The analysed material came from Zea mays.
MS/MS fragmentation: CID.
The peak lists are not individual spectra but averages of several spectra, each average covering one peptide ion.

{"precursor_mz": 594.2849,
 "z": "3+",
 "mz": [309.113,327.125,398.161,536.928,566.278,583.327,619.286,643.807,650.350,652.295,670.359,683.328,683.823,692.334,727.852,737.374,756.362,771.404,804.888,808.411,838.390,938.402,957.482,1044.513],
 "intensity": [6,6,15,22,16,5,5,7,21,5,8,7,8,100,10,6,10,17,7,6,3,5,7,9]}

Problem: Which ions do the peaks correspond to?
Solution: b4-H2O+ 309.113, b4+ 327.125, b5+ 398.161, y15+++ 536.928, y4+ 583.327, y11++ 643.807, y5+ 670.359, y12-H2O++ 683.328, y12-NH3++ 683.823, y12++ 692.334, y13++ 727.852, y14++ 756.362, y6+ 771.404, y15++ 804.888, y7+ 957.482, y8+ 1044.513

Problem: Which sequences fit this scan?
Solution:
#1 DGPGAPGGQSWTSHWLK: very strong, 99%